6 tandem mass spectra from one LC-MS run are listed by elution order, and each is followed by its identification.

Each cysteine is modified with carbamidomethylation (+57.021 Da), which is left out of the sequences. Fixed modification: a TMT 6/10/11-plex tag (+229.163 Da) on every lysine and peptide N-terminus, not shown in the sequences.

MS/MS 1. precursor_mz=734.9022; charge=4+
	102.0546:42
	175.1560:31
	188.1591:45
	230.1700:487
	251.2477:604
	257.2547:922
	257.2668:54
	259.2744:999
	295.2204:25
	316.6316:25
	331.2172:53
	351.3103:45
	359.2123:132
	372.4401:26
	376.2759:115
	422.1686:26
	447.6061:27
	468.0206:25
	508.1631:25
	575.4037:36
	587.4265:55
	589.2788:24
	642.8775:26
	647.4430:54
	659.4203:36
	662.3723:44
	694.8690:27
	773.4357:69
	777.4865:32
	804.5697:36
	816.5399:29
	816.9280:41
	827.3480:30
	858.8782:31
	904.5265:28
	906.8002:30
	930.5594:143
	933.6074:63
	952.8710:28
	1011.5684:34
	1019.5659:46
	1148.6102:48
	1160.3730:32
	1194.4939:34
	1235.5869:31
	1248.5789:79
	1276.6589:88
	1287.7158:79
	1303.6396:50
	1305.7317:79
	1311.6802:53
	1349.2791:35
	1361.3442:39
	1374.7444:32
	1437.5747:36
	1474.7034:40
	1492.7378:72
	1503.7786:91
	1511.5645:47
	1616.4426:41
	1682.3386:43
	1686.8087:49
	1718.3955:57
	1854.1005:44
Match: KIDDVEESEQENEEAKK
Posterior probability: 90%
Ions assigned: imm. E (102.05) | cleaved tag (230.17) | y(1) (376.28) | b(1) (587.43) | y(3) (804.57) | y(10)-NH3^2+ (816.93) | b(4) (930.56) | y(4) (933.61) | b(7) (1287.72) | y(7) (1305.73) | b(8) (1374.74) | b(9) (1503.78)

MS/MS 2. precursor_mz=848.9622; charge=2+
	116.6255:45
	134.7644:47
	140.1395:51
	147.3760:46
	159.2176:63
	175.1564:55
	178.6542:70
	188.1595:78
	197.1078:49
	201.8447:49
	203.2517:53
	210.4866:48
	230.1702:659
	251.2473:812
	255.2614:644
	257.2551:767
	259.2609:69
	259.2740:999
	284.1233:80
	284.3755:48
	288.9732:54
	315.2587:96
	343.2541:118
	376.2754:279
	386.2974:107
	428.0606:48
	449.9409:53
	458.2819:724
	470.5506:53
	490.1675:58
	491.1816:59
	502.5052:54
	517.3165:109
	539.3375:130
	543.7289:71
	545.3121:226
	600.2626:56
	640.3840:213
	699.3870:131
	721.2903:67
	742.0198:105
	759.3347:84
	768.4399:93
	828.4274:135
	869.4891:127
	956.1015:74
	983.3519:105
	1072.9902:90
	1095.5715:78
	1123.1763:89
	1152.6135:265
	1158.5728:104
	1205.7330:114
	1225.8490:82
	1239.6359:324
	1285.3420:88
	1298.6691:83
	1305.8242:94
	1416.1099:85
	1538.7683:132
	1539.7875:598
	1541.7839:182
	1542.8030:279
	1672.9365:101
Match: LDSPGETQTYK
Posterior probability: 99%
Ions assigned: cleaved tag (230.17) | internal PGE (284.12) | a(1) (315.26) | b(1) (343.25) | y(1) (376.28) | b(2) (458.28) | a(3) (517.32) | y(2) (539.34) | b(3) (545.31) | y(3) (640.38) | b(5) (699.39) | y(4) (768.44) | b(6) (828.43) | y(5) (869.49) | y(8) (1152.61) | b(9) (1158.57) | y(9) (1239.64)

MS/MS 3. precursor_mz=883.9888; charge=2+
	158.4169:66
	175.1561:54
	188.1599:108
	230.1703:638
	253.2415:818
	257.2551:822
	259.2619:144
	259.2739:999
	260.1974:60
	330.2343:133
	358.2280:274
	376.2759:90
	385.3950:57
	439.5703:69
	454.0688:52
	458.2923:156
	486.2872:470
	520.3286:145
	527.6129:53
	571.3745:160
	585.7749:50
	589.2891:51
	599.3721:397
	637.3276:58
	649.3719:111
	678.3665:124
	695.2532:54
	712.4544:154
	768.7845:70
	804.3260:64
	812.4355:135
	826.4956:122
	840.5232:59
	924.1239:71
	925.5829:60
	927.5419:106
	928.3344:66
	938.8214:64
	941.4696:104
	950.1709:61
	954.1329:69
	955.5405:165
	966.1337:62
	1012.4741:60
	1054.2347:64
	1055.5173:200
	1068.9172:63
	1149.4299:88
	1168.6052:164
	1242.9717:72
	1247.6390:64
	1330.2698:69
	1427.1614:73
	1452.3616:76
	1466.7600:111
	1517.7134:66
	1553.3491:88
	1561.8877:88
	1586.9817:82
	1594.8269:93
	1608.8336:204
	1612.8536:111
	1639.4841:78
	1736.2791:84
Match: QQIINEYESGK
Posterior probability: 99%
Ions assigned: cleaved tag (230.17) | a(1) (330.23) | b(1) (358.23) | y(1) (376.28) | a(2) (458.29) | b(2) (486.29) | y(3) (520.33) | a(3) (571.37) | b(3) (599.37) | y(4) (649.37) | b(4) (712.45) | y(5) (812.44) | b(5) (826.50) | a(6) (927.54) | y(6) (941.47) | b(6) (955.54) | y(7) (1055.52) | y(8) (1168.61) | b(8) (1247.64)

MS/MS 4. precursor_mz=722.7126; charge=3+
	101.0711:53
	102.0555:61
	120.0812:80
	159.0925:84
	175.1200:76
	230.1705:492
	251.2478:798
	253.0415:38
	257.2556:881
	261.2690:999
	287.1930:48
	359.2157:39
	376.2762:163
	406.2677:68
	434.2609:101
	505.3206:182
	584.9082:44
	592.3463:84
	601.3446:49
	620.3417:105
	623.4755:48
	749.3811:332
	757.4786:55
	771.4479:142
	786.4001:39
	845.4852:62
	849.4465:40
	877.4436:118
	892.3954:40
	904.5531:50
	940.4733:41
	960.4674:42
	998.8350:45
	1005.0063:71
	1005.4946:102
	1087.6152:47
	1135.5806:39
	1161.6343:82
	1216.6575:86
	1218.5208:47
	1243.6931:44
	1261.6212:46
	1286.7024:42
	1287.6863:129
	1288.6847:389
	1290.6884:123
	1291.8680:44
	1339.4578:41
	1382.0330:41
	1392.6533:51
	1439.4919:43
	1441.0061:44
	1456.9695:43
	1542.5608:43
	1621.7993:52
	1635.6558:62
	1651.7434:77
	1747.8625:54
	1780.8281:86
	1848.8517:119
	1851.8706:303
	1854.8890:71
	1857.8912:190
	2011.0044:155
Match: GFWEQQEEERIEK
Posterior probability: 99%
Ions assigned: imm. Q (101.07) | imm. E (102.06) | imm. F (120.08) | imm. W (159.09) | cleaved tag (230.17) | b(1) (287.19) | y(1) (376.28) | a(2) (406.27) | b(2) (434.26) | y(2) (505.32) | a(3) (592.35) | b(3) (620.34) | b(4) (749.38) | y(4)-NH3 (757.48) | a(5) (849.45) | b(5) (877.44) | y(12)^2+ (940.47) | b(6) (1005.49) | y(7) (1161.63)

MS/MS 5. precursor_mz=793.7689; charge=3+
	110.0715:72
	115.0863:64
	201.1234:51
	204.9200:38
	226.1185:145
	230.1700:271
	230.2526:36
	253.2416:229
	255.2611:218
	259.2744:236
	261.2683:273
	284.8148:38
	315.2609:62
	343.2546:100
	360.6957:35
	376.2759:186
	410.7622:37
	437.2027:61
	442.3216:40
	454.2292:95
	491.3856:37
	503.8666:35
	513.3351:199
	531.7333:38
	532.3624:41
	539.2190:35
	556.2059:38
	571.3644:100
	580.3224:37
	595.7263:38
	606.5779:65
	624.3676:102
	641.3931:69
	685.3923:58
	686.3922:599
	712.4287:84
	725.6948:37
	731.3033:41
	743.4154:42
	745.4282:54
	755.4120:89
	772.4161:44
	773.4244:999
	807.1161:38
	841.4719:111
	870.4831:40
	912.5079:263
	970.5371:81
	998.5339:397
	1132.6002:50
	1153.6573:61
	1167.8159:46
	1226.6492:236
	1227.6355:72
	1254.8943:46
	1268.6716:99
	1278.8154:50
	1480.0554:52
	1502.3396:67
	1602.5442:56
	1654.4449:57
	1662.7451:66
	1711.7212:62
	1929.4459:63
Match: IVEDSPQIDLQAEAQHK
Posterior probability: 99%
Ions assigned: imm. H (110.07) | internal PQ (226.12) | cleaved tag (230.17) | a(1) (315.26) | b(1) (343.25) | y(1) (376.28) | b(2) (442.32) | internal PQID (454.23) | y(2) (513.34) | b(3) (571.36) | y(3)-NH3 (624.37) | y(3) (641.39) | b(4) (686.39) | y(4) (712.43) | a(5) (745.43) | y(11)^2+ (755.41) | b(5) (773.42) | y(5) (841.47) | b(6) (870.48) | y(6) (912.51) | a(7) (970.54) | b(7) (998.53) | y(8) (1153.66) | b(9) (1226.65) | y(9) (1268.67)

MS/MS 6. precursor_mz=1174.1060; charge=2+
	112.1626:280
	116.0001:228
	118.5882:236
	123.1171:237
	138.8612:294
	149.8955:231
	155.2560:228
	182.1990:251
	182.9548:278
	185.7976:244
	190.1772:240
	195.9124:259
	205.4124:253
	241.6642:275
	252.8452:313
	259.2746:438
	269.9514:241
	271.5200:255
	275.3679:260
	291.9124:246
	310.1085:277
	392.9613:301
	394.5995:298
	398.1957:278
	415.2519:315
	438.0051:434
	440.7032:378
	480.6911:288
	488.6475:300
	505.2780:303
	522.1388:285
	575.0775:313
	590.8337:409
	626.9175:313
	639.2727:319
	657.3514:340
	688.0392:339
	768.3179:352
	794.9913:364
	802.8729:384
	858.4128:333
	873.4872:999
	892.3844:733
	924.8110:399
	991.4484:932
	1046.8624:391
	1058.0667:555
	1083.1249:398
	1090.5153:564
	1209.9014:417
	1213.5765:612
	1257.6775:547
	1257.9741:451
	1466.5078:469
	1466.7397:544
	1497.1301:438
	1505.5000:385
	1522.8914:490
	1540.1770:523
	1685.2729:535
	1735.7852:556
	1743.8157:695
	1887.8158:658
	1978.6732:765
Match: QGGECMVVPSVTPEEAAK
Posterior probability: 90%
Ions assigned: b(2) (415.25) | y(6) (873.49) | b(6) (892.38) | b(7) (991.45) | b(8) (1090.52) | y(10) (1257.68)

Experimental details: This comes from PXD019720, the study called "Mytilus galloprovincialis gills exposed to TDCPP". Organism(s): Mytilus galloprovincialis. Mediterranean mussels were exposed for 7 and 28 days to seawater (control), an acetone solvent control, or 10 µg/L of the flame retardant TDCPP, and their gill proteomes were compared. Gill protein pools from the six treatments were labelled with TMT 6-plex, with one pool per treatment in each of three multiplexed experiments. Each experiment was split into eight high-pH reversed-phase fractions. Sample conditions: run type: fraction series; material: gills; mixed conditions: control, solvent control (acetone) and TDCPP 10 µg/L at 7 and 28 days; extract: high pH reversed-phase peptide fraction; fraction: fraction 3. The proteins were cleaved with trypsin. Recorded on LTQ Orbitrap Elite.